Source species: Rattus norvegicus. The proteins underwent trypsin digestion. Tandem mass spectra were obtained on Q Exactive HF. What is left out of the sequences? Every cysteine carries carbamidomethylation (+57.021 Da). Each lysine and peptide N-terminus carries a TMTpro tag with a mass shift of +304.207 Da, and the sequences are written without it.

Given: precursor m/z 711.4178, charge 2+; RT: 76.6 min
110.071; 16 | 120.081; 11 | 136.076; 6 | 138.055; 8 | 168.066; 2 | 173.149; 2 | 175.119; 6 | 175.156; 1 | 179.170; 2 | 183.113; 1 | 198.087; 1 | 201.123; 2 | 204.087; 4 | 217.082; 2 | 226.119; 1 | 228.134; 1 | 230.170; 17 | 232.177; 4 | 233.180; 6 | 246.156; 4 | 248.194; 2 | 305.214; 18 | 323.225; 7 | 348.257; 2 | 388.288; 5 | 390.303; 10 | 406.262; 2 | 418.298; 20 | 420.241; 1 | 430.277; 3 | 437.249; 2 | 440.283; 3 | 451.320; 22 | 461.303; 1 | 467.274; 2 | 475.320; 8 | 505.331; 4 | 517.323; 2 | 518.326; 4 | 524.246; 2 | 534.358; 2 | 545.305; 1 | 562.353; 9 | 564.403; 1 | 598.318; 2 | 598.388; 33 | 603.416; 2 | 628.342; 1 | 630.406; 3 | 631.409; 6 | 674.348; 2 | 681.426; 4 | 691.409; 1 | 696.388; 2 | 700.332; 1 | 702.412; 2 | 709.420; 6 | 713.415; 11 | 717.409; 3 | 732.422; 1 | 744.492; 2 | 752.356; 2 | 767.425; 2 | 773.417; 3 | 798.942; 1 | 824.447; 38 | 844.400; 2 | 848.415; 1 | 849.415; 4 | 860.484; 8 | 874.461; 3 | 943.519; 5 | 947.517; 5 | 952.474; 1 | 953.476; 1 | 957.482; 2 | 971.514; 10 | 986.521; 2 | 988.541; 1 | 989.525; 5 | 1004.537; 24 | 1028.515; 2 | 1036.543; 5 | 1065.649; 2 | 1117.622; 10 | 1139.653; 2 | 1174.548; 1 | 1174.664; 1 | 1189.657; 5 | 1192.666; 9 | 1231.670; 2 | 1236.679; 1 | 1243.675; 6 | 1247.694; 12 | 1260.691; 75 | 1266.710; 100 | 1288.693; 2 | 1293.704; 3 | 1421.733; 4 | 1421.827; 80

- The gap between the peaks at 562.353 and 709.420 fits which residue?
  Between the peaks lies a gap of 147.067, matching phenylalanine (F), for which the residue mass is 147.068.

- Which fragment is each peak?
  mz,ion
451.320,y1
598.388,y2
713.415,y3
860.484,y4
947.517,y5
1004.537,y6
418.298,b1
475.320,b2
562.353,b3
709.420,b4
824.447,b5
971.514,b6
696.388,y3-NH3
986.521,y6-H2O
691.409,b4-H2O
390.303,a1
534.358,a3
681.426,a4
943.519,a6
702.412,precursor-H2O²⁺
1421.827,precursor
120.081,immonium F
305.214,intact tag

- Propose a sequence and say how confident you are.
  LGSFDFK
Confidence: very high
Probable co-eluting peptide: GVGIISEGNETVEDIAAR (3+), giving y1 175.119, y2 246.156, y4 430.277, b2 461.303, b3 518.326, y5 545.305, b4 631.409, y6 674.348, b5 744.492, y7 773.417, y8 874.461